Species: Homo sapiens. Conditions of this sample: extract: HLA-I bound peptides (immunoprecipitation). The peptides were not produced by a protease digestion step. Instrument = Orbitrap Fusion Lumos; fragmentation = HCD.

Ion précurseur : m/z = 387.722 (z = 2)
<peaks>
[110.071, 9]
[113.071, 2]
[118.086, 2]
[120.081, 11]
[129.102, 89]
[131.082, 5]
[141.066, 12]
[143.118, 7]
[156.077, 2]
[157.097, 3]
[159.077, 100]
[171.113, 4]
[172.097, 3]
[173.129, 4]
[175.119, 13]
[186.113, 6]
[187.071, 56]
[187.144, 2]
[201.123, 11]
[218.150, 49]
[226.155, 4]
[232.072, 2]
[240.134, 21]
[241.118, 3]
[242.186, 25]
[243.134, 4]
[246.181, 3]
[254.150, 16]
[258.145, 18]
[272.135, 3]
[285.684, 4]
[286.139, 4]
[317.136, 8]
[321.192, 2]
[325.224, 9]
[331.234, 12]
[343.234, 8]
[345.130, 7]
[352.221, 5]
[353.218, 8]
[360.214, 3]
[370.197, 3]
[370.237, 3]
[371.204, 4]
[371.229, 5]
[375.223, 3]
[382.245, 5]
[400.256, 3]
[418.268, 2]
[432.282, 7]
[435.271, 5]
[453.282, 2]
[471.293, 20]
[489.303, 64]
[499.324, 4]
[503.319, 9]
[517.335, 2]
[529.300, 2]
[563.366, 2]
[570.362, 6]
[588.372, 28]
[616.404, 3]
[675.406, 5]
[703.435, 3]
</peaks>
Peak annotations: [(218.150, "y2 +KA"), (331.234, "y3 +L"), (432.282, "y4 +T"), (489.303, "y5 +G"), (588.372, "y6 +V"), (187.071, "b2 +DA"), (286.139, "b3 +V"), (201.123, "y2-NH3"), (471.293, "y5-H2O"), (570.362, "y6-H2O"), (285.684, "y6-H2O++"), (159.077, "a2"), (258.145, "a3"), (129.102, "internal-VG-CO"), (143.118, "internal-AV-CO"), (157.097, "internal-VG"), (171.113, "internal-AV"), (242.186, "internal-LK"), (325.224, "internal-TLK-H2O"), (343.234, "internal-TLK"), (371.229, "internal-VGTL"), (400.256, "internal-GTLK")]
Candidate: DAVGTLKA - 99%
Elemental formula: C33H59N9O12
Bonds covered: 5 of 7
Source protein: Lysine-specific demethylase 3B (KDM3B, Q7LBC6)
Location: 1746-1753
Neutral mass: 773.429 Da
Order taken from the database: D1-A2, K7-A8